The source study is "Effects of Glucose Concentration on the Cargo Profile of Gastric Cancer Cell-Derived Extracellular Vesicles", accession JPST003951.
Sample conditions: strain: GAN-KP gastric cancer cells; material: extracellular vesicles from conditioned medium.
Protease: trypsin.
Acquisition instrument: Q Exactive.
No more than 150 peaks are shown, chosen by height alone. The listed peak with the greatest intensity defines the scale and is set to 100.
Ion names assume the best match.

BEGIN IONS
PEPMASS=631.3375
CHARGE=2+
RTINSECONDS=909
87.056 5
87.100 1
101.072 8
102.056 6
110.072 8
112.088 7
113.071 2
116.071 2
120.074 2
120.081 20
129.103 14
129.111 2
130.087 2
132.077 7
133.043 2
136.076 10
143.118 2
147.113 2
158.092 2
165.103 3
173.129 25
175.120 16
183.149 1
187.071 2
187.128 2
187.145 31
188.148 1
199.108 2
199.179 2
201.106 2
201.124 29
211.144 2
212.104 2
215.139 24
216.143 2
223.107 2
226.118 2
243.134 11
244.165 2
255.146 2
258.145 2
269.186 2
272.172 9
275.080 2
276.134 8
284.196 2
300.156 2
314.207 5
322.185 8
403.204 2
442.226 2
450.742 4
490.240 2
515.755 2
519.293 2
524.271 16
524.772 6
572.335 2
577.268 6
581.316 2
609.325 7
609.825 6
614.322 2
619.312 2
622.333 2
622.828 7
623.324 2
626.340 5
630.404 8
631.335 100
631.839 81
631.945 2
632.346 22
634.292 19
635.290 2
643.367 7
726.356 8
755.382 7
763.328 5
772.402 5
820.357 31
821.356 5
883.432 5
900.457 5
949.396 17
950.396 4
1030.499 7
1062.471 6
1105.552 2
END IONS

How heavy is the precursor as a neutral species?
Neutral mass = 2 × (m/z − 1.00728) = 1260.660 Da.

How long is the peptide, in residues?
Length: 11 residues.

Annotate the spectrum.
175.120 y1 +R
272.172 y2 +P
572.335 y5 +GSR
643.367 y6 +A
322.185 y6++
772.402 y7 +E
900.457 y8 +Q
450.742 y8++
524.271 y9++ +F
215.139 b2 +TL
619.312 b5 +FQE
158.092 y1-NH3
255.146 y2-NH3
626.340 y6-NH3
755.382 y7-NH3
883.432 y8-NH3
442.226 y8-NH3++
1030.499 y9-NH3
515.755 y9-NH3++
187.145 a2
622.333 parent-H2O++
622.828 parent-NH3++
631.335 parent++
101.072 imm Q
102.056 imm E
112.088 imm R-NH3
120.081 imm F
188.148 a2 13C
216.143 b2 13C
524.772 y9++ 13C
623.324 parent-NH3++ 13C
631.839 parent++ 13C
632.346 parent++ 13C2

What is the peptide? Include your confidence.
TLFQEAGSRPR
Conf.: near certain

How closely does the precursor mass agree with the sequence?
Computed m/z 631.3360, giving +2.3 ppm error.